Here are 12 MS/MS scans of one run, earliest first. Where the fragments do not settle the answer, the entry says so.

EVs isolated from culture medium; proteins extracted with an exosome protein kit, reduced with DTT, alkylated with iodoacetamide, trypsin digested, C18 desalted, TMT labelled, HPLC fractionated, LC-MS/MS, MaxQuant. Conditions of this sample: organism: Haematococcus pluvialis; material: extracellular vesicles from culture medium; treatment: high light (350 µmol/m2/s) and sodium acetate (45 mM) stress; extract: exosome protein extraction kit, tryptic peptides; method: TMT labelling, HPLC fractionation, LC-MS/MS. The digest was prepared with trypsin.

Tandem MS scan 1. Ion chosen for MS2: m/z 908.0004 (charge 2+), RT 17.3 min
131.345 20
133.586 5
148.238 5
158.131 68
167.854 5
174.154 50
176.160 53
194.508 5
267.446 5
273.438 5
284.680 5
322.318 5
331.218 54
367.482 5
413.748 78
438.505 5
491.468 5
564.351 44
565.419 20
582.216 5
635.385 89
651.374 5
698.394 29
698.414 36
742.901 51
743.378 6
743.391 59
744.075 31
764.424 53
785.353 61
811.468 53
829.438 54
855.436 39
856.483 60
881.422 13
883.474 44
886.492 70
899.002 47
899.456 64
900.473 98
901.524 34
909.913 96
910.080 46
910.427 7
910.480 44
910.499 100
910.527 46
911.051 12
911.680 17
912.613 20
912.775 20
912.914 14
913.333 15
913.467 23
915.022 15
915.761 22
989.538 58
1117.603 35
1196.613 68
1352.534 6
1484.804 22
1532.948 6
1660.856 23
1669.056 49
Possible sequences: no reliable match

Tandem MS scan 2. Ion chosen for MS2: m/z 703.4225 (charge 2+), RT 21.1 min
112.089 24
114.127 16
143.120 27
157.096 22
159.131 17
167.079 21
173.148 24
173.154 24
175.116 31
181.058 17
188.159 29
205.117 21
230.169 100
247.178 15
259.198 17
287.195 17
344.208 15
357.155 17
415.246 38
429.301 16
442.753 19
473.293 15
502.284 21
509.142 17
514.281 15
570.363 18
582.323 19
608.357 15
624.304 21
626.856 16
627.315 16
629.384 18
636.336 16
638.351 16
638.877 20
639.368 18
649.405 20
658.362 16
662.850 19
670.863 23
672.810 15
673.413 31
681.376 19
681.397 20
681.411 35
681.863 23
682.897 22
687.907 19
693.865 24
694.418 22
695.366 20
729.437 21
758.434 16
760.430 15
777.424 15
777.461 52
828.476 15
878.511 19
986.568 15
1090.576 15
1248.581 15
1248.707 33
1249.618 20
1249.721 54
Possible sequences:
1. [+229.1629]-GQLTQATTK[+229.1629] (high)
Precursor mass error: -2.7 ppm; Intensity explained: 23%; Bonds covered: 6 of 8
Fragment matches:
112.089 24 none
114.127 16 none
143.120 27 none
157.096 22 none
159.131 17 none
167.079 21 none
173.148 24 none
173.154 24 none
175.116 31 none
181.058 17 none
188.159 29 none
205.117 21 none
230.169 100 intact tag
247.178 15 none
259.198 17 a1
287.195 17 b1
344.208 15 none
357.155 17 none
415.246 38 b2
429.301 16 none
442.753 19 none
473.293 15 none
502.284 21 none
509.142 17 none
514.281 15 none
570.363 18 none
582.323 19 none
608.357 15 none
624.304 21 none
626.856 16 none
627.315 16 none
629.384 18 b4
636.336 16 none
638.351 16 none
638.877 20 none
639.368 18 none
649.405 20 y4
658.362 16 none
662.850 19 none
670.863 23 none
672.810 15 none
673.413 31 none
681.376 19 none
681.397 20 none
681.411 35 none
681.863 23 none
682.897 22 none
687.907 19 none
693.865 24 none
694.418 22 parent-H2O++
695.366 20 none
729.437 21 none
758.434 16 none
760.430 15 y5-NH3
777.424 15 none
777.461 52 y5
828.476 15 b6
878.511 19 y6
986.568 15 none
1090.576 15 none
1248.581 15 none
1248.707 33 none
1249.618 20 none
1249.721 54 none

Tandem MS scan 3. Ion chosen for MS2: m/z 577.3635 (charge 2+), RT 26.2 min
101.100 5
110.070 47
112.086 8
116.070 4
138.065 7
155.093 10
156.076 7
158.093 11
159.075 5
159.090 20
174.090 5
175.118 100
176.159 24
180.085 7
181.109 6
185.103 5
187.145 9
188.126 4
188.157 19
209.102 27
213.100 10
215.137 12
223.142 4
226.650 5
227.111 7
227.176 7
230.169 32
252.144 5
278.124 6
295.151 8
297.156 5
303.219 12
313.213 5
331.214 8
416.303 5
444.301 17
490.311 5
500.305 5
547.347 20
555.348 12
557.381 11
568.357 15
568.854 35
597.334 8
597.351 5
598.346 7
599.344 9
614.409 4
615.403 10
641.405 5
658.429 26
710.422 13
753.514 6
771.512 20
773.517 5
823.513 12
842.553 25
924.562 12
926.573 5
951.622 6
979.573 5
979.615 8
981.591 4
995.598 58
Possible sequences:
1. [+229.1629]-TIITIAHR (high)
Precursor mass error: -5.0 ppm; Intensity explained: 59%; Bonds covered: 7 of 7
Fragment matches:
101.100 5 none
110.070 47 Imm-H
112.086 8 Imm-R-NH3
116.070 4 none
138.065 7 none
155.093 10 none
156.076 7 none
158.093 11 y1-NH3
159.075 5 none
159.090 20 none
174.090 5 none
175.118 100 y1
176.159 24 none
180.085 7 none
181.109 6 internal AH-CO
185.103 5 none
187.145 9 internal IT-CO
188.126 4 none
188.157 19 none
209.102 27 internal AH
213.100 10 none
215.137 12 internal IT
223.142 4 none
226.650 5 none
227.111 7 none
227.176 7 internal II
230.169 32 intact tag
252.144 5 none
278.124 6 none
295.151 8 y2-NH3
297.156 5 none
303.219 12 a1
313.213 5 none
331.214 8 b1
416.303 5 a2
444.301 17 b2
490.311 5 b7++
500.305 5 none
547.347 20 none
555.348 12 none
557.381 11 b3
568.357 15 parent-H2O++
568.854 35 parent-NH3++
597.334 8 none
597.351 5 y5
598.346 7 none
599.344 9 none
614.409 4 none
615.403 10 none
641.405 5 none
658.429 26 b4
710.422 13 y6
753.514 6 b5-H2O
771.512 20 b5
773.517 5 none
823.513 12 y7
842.553 25 b6
924.562 12 none
926.573 5 none
951.622 6 none
979.573 5 none
979.615 8 b7
981.591 4 none
995.598 58 none

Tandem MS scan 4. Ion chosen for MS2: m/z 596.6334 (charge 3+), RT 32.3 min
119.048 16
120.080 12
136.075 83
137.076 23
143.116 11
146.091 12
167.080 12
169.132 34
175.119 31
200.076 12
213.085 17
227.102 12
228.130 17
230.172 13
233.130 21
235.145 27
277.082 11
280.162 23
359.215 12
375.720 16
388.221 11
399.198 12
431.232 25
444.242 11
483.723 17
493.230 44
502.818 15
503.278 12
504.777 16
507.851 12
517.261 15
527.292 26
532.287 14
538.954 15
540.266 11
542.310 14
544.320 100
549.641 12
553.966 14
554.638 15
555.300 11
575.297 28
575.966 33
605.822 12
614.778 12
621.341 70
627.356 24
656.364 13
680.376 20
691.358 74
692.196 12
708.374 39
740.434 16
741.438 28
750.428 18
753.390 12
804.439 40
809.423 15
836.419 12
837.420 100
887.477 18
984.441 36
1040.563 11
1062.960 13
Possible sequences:
1. [+229.1629]-EVYSEM[+15.9949]LM[+15.9949]LQQR (very high)
Precursor mass error: -0.7 ppm; Intensity explained: 52%; Bonds covered: 9 of 11
Fragment matches:
119.048 16 none
120.080 12 none
136.075 83 Imm-Y
137.076 23 Imm-Y M+1
143.116 11 none
146.091 12 none
167.080 12 none
169.132 34 none
175.119 31 y1
200.076 12 none
213.085 17 none
227.102 12 none
228.130 17 none
230.172 13 intact tag
233.130 21 none
235.145 27 none
277.082 11 none
280.162 23 none
359.215 12 b1
375.720 16 none
388.221 11 none
399.198 12 none
431.232 25 y3
444.242 11 none
483.723 17 none
493.230 44 none
502.818 15 none
503.278 12 none
504.777 16 none
507.851 12 none
517.261 15 none
527.292 26 y4-NH3
532.287 14 none
538.954 15 none
540.266 11 none
542.310 14 none
544.320 100 y4
549.641 12 none
553.966 14 none
554.638 15 none
555.300 11 none
575.297 28 parent-CH4SO+++
575.966 33 none
605.822 12 none
614.778 12 none
621.341 70 b3
627.356 24 y5-CH4SO
656.364 13 none
680.376 20 a4
691.358 74 y5
692.196 12 none
708.374 39 b4
740.434 16 none
741.438 28 none
750.428 18 none
753.390 12 none
804.439 40 y6
809.423 15 a5
836.419 12 none
837.420 100 b5
887.477 18 y7-CH4SO
984.441 36 b6
1040.563 11 none
1062.960 13 none

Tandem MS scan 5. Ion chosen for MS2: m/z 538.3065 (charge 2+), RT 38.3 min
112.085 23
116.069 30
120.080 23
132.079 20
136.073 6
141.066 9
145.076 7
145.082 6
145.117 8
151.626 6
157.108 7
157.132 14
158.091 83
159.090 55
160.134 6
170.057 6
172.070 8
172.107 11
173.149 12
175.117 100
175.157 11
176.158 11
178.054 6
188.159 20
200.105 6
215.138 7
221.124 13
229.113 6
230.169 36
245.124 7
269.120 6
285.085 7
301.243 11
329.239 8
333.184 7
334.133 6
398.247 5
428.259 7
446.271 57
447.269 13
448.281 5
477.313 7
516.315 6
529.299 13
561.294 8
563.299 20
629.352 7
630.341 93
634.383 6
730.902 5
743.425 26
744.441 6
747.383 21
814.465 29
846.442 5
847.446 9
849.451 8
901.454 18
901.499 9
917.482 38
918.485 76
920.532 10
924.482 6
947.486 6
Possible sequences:
1. [+229.1629]-VWDIASR (high)
Precursor mass error: -3.7 ppm; Intensity explained: 53%; Bonds covered: 6 of 6
Fragment matches:
112.085 23 Imm-R-NH3
116.069 30 none
120.080 23 none
132.079 20 none
136.073 6 none
141.066 9 none
145.076 7 none
145.082 6 none
145.117 8 none
151.626 6 none
157.108 7 y1-H2O
157.132 14 none
158.091 83 y1-NH3
159.090 55 Imm-W
160.134 6 none
170.057 6 none
172.070 8 none
172.107 11 none
173.149 12 none
175.117 100 y1
175.157 11 none
176.158 11 none
178.054 6 none
188.159 20 none
200.105 6 none
215.138 7 none
221.124 13 none
229.113 6 none
230.169 36 intact tag
245.124 7 y2-NH3
269.120 6 none
285.085 7 none
301.243 11 a1
329.239 8 b1
333.184 7 y3
334.133 6 none
398.247 5 none
428.259 7 y4-H2O
446.271 57 y4
447.269 13 none
448.281 5 none
477.313 7 none
516.315 6 none
529.299 13 parent-H2O++
561.294 8 y5
563.299 20 none
629.352 7 none
630.341 93 b3
634.383 6 none
730.902 5 none
743.425 26 b4
744.441 6 none
747.383 21 y6
814.465 29 b5
846.442 5 none
847.446 9 none
849.451 8 none
901.454 18 none
901.499 9 b6
917.482 38 none
918.485 76 none
920.532 10 none
924.482 6 none
947.486 6 none

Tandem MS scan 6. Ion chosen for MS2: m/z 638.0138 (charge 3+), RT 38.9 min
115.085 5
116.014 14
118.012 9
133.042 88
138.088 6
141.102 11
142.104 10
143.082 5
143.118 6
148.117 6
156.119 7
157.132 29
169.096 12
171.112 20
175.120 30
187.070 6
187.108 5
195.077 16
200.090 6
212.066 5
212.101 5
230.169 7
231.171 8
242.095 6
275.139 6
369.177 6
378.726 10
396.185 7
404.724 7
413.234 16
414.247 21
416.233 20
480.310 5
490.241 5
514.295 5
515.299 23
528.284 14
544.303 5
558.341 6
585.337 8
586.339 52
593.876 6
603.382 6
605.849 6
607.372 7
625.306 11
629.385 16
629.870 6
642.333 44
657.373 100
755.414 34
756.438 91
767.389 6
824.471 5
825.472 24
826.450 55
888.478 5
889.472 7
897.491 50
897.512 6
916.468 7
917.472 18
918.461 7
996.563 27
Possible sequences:
1. [+229.1629]-ADVAAVC[+57.0215]VAALNNPAAR (very high)
Precursor mass error: -0.2 ppm; Intensity explained: 71%; Bonds covered: 13 of 16
Fragment matches:
115.085 5 internal AA-CO
116.014 14 none
118.012 9 none
133.042 88 Imm-C(cam)
138.088 6 none
141.102 11 internal PA-CO
142.104 10 none
143.082 5 internal AA
143.118 6 internal VA-CO
148.117 6 none
156.119 7 none
157.132 29 none
169.096 12 internal PA
171.112 20 internal VA
175.120 30 y1
187.070 6 none
187.108 5 none
195.077 16 none
200.090 6 none
212.066 5 none
212.101 5 internal NP
230.169 7 intact tag
231.171 8 none
242.095 6 none
275.139 6 none
369.177 6 none
378.726 10 none
396.185 7 none
404.724 7 none
413.234 16 none
414.247 21 y4
416.233 20 b2
480.310 5 none
490.241 5 none
514.295 5 none
515.299 23 b3
528.284 14 y5
544.303 5 none
558.341 6 a4
585.337 8 none
586.339 52 b4
593.876 6 none
603.382 6 none
605.849 6 none
607.372 7 none
625.306 11 y6-NH3
629.385 16 a5
629.870 6 none
642.333 44 y6
657.373 100 b5
755.414 34 y7
756.438 91 b6
767.389 6 none
824.471 5 none
825.472 24 none
826.450 55 y8
888.478 5 a7
889.472 7 none
897.491 50 y9
897.512 6 none
916.468 7 b7
917.472 18 none
918.461 7 none
996.563 27 y10

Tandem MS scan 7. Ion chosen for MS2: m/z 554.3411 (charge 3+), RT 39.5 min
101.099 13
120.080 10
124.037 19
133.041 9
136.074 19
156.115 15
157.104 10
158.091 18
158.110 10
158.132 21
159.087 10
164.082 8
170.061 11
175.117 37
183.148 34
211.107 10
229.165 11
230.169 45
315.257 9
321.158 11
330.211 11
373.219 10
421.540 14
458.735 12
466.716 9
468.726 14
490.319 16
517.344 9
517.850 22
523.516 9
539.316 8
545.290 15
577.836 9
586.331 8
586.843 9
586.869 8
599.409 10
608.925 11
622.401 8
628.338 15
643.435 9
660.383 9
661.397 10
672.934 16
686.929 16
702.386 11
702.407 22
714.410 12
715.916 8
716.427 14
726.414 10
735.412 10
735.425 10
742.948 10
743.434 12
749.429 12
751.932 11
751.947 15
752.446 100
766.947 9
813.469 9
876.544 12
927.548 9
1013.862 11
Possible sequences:
1. [+229.1629]-IFSVK[+229.1629]PLENR (low)
Fragment matches:
101.099 13 none
120.080 10 Imm-F
124.037 19 none
133.041 9 none
136.074 19 none
156.115 15 none
157.104 10 none
158.091 18 y1-NH3
158.110 10 none
158.132 21 none
159.087 10 none
164.082 8 none
170.061 11 none
175.117 37 y1
183.148 34 none
211.107 10 none
229.165 11 none
230.169 45 intact tag
315.257 9 a1
321.158 11 none
330.211 11 none
373.219 10 none
421.540 14 none
458.735 12 none
466.716 9 none
468.726 14 none
490.319 16 b2
517.344 9 b5++
517.850 22 none
523.516 9 none
539.316 8 none
545.290 15 none
577.836 9 y8-NH3++
586.331 8 none
586.843 9 none
586.869 8 none
599.409 10 none
608.925 11 none
622.401 8 b7++
628.338 15 y5
643.435 9 none
660.383 9 none
661.397 10 none
672.934 16 none
686.929 16 b8++
702.386 11 none
702.407 22 none
714.410 12 none
715.916 8 none
716.427 14 none
726.414 10 none
735.412 10 none
735.425 10 none
742.948 10 none
743.434 12 none
749.429 12 none
751.932 11 none
751.947 15 none
752.446 100 none
766.947 9 none
813.469 9 none
876.544 12 none
927.548 9 none
1013.862 11 none

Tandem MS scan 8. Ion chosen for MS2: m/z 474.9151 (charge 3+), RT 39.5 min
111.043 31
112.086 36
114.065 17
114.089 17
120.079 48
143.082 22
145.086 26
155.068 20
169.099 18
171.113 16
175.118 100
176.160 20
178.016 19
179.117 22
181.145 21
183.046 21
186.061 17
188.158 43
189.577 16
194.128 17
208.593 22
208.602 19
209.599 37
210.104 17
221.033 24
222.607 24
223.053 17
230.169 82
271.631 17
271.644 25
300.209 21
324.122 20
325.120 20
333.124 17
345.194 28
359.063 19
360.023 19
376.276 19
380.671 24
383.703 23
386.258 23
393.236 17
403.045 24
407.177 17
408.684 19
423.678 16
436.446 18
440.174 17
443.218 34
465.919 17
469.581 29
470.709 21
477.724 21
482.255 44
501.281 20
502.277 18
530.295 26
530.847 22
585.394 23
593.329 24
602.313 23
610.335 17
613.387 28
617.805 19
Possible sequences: unassigned

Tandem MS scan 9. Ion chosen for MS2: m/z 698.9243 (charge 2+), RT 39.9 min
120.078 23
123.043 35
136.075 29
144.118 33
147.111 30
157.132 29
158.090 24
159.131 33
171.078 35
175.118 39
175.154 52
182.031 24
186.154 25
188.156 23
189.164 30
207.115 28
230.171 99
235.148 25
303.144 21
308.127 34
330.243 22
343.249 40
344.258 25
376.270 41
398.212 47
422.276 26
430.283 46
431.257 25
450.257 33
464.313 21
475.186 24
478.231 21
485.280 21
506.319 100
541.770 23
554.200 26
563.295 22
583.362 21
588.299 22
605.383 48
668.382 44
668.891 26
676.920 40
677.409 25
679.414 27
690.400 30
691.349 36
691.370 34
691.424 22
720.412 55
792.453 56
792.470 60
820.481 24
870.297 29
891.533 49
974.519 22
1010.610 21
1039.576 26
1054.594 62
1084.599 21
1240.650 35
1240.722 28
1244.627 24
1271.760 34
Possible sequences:
1. [+229.1629]-LYVDTLSK[+229.1629] (low)
Fragment matches:
120.078 23 none
123.043 35 none
136.075 29 Imm-Y
144.118 33 none
147.111 30 none
157.132 29 none
158.090 24 none
159.131 33 none
171.078 35 none
175.118 39 none
175.154 52 none
182.031 24 none
186.154 25 none
188.156 23 none
189.164 30 none
207.115 28 none
230.171 99 intact tag
235.148 25 none
303.144 21 none
308.127 34 none
330.243 22 none
343.249 40 b1
344.258 25 none
376.270 41 y1
398.212 47 none
422.276 26 none
430.283 46 none
431.257 25 none
450.257 33 none
464.313 21 none
475.186 24 none
478.231 21 none
485.280 21 none
506.319 100 b2
541.770 23 none
554.200 26 none
563.295 22 none
583.362 21 none
588.299 22 none
605.383 48 b3
668.382 44 none
668.891 26 none
676.920 40 none
677.409 25 none
679.414 27 none
690.400 30 parent-NH3++
691.349 36 none
691.370 34 none
691.424 22 none
720.412 55 b4
792.453 56 none
792.470 60 y5
820.481 24 none
870.297 29 none
891.533 49 y6
974.519 22 none
1010.610 21 none
1039.576 26 none
1054.594 62 y7
1084.599 21 none
1240.650 35 none
1240.722 28 none
1244.627 24 none
1271.760 34 none

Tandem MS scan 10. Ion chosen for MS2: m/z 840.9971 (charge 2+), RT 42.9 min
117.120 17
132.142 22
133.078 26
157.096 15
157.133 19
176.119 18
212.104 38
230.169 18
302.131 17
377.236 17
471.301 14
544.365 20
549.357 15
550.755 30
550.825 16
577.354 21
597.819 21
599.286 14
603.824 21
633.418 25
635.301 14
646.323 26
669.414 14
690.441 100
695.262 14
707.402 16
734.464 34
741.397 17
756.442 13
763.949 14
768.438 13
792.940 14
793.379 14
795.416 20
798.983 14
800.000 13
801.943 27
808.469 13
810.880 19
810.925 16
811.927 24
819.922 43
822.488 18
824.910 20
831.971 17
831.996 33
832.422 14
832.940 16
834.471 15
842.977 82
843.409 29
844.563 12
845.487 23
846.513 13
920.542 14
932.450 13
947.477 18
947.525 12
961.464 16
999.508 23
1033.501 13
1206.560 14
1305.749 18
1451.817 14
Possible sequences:
1. [+229.1629]-FTVIEQTGSLK[+229.1629] (low)
Fragment matches:
117.120 17 none
132.142 22 none
133.078 26 none
157.096 15 none
157.133 19 none
176.119 18 none
212.104 38 none
230.169 18 intact tag
302.131 17 none
377.236 17 b1
471.301 14 none
544.365 20 none
549.357 15 a3
550.755 30 none
550.825 16 none
577.354 21 b3
597.819 21 none
599.286 14 none
603.824 21 none
633.418 25 y4
635.301 14 none
646.323 26 none
669.414 14 none
690.441 100 b4
695.262 14 none
707.402 16 none
734.464 34 y5
741.397 17 none
756.442 13 none
763.949 14 none
768.438 13 none
792.940 14 none
793.379 14 none
795.416 20 none
798.983 14 none
800.000 13 none
801.943 27 none
808.469 13 none
810.880 19 none
810.925 16 none
811.927 24 none
819.922 43 none
822.488 18 none
824.910 20 none
831.971 17 none
831.996 33 parent-H2O++
832.422 14 none
832.940 16 none
834.471 15 none
842.977 82 none
843.409 29 none
844.563 12 none
845.487 23 y6-NH3
846.513 13 none
920.542 14 none
932.450 13 none
947.477 18 none
947.525 12 b6
961.464 16 none
999.508 23 none
1033.501 13 none
1206.560 14 none
1305.749 18 b10
1451.817 14 none

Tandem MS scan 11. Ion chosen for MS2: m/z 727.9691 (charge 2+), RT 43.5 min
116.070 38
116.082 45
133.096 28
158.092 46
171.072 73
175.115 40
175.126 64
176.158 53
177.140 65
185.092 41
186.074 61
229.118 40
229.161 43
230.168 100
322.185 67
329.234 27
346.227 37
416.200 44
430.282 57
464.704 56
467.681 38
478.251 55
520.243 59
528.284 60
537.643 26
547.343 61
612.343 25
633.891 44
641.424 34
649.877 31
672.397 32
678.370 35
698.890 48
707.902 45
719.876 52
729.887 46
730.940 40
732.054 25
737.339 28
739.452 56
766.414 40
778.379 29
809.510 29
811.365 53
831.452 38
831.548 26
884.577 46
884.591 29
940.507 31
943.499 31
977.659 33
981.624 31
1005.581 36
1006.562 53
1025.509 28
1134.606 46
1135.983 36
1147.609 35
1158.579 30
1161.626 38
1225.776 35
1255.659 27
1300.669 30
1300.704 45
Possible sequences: no reliable match

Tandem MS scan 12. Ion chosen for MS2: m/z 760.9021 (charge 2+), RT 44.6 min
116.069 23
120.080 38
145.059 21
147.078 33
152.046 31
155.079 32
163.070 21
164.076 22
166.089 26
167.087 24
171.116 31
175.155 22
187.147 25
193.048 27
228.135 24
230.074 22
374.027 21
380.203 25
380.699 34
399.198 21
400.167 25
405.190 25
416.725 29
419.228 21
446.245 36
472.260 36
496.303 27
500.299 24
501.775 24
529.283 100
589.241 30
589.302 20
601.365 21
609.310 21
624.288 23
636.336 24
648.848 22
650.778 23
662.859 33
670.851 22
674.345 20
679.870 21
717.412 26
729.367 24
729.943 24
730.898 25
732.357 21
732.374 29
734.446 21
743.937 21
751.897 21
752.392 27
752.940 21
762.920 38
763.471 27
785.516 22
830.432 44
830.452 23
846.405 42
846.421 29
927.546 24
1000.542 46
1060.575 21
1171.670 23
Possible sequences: unidentified